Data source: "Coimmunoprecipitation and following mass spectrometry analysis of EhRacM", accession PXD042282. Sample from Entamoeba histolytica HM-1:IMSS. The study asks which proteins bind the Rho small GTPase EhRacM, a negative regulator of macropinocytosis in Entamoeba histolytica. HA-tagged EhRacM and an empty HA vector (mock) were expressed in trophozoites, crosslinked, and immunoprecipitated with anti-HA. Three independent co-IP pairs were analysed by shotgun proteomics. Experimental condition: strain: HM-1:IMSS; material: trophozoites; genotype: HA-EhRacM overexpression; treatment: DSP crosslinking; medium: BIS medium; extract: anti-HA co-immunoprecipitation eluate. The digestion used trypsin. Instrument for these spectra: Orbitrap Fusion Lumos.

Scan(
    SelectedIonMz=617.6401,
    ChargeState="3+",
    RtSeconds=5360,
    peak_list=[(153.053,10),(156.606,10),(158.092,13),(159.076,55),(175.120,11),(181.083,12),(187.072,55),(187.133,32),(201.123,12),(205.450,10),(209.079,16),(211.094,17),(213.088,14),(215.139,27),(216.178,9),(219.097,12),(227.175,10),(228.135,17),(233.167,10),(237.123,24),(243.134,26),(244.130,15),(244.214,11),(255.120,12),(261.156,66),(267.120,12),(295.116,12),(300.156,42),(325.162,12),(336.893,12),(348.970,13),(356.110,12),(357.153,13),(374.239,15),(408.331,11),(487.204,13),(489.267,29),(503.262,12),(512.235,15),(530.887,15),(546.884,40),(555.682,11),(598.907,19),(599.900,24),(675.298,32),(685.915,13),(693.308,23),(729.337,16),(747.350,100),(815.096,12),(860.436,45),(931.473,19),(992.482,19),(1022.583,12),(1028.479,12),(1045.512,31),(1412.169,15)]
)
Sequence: DALETYLNALEEDINK
Confidence: very high, 99%
Formula: C80H127N19O31
Mass error: +2.1 ppm
Intensity explained: 54%
Bond coverage: 10 of 15
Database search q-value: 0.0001
Protein match: Variant sh3 domain containing protein (EHI_148050, C4LSX5)
Taxon: Entamoeba histolytica
Observed mass: 1849.898 Da
Interpreted peaks:
159.076	a2
187.072	b2
215.139	internal LE-CO
228.135	internal LN
243.134	internal LE
244.130	y2-NH3
261.156	y2
300.156	b3
374.239	y3
487.204	internal LEED
489.267	y4
512.235	b5-H2O
675.298	b6-H2O
693.308	b6
729.337	y6-H2O
747.350	y6
860.436	y7
931.473	y8
1045.512	y9